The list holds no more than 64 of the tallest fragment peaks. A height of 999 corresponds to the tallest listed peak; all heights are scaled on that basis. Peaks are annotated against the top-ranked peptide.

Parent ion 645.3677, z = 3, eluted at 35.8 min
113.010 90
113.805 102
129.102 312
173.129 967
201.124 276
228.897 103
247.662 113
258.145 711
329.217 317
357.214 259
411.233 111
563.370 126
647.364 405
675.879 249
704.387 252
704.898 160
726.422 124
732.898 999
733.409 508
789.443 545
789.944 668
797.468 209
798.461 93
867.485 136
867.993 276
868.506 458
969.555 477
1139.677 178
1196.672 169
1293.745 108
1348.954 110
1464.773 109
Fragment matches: y4 = 563.370; y5 = 726.422; y6 = 797.468; y7 = 868.506; y8 = 969.555; y10 = 1139.677; y11 = 1196.672; y12 = 1293.745; y12^2 = 647.364; y13^2 = 675.879; y14^2 = 704.387; y15 = 1464.773; y15^2 = 732.898; y16^2 = 789.443; y18^2 = 867.485; b2 = 201.124; b3 = 258.145; b4 = 357.214; y1-H2O = 129.102; a2 = 173.129; a4 = 329.217; y16^2+i = 789.944; y18^2+i = 867.993
Shortlist: {"SIGVIGGGPGGLTAAYFLRK": 0.99}
Mods: none; Precursor mass error: +1.4 ppm; Share of listed intensity explained: 86%; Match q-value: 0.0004; From protein: 4Fe-4S dicluster domain-containing protein (CPZ25_006590, A0A4P9C6H4); Protein positions: 194-213; Taxon: Eubacterium maltosivorans; Stretches of unproven order: S1-I2, G11-L12, F17-K20

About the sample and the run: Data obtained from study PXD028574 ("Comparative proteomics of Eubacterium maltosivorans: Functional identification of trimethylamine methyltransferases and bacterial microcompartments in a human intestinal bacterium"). This sample is of Eubacterium maltosivorans origin. Eubacterium maltosivorans, a human gut bacterium, was grown on different quaternary amines (carnitine, choline, betaine) and a further condition to identify proteins such as trimethylamine methyltransferases and bacterial microcompartment proteins involved in their degradation. Each condition was done in two biological replicates and analysed by shotgun proteomics. Sample details: material: cells; medium: basal medium with 2.5 g/L peptone and 2.5 g/L yeast extract; treatment: betaine; dose: 20 mM; time: late exponential phase. The proteins had been digested by trypsin. Fragment spectra were generated by HCD and measured on Orbitrap Exploris 480.